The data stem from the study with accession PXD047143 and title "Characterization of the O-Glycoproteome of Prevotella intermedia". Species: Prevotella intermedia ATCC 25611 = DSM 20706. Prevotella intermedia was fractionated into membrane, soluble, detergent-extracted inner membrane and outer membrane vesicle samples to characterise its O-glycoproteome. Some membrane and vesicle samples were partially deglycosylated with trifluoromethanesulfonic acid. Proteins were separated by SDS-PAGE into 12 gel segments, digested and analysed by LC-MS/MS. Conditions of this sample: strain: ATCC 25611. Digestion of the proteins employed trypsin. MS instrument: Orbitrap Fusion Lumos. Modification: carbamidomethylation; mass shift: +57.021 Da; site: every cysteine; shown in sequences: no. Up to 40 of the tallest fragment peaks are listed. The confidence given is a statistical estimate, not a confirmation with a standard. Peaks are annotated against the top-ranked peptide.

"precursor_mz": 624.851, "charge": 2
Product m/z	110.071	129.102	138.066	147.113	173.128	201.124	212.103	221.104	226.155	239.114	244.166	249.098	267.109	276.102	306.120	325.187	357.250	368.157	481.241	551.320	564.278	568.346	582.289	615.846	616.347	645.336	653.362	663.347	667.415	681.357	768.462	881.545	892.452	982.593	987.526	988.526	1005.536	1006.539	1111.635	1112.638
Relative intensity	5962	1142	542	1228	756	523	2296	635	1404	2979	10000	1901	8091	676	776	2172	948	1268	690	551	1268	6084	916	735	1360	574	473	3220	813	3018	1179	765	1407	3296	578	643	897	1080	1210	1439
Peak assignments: y1 +K 147.113, y2 +P 244.166, y3 +L 357.250, y5 +PN 568.346, y6 +V 667.415, y7 +T 768.462, y8 +L 881.545, y9 +T 982.593, y10 +E 1111.635, b2 +HE 267.109, b3 +T 368.157, b4 +L 481.241, b5 +T 582.289, b6 +V 681.357, b8 +PN 892.452, b9 +L 1005.536, y1-H2O 129.102, y2-H2O 226.155, y5-NH3 551.320, b2-H2O 249.098, b5-H2O 564.278, b6-H2O 663.347, b9-H2O 987.526, a2 239.114, a6 653.362, parent-H2O++ 615.846, int(TV-CO) 173.128, int(TV) 201.124, int(PN) 212.103, int(PNL) 325.187, immonium H 110.071, b9-H2O 13C 988.526, b9 13C 1006.539, y10 13C 1112.638
Possible peptides:
* HETLTVPNLPK | very high, 99%
Mods: none
Chemical formula: C56H93N15O17
Calculated mass: 1247.6874 Da
Backbone bonds with an ion: 9 of 10
Observed mass: 1247.687 Da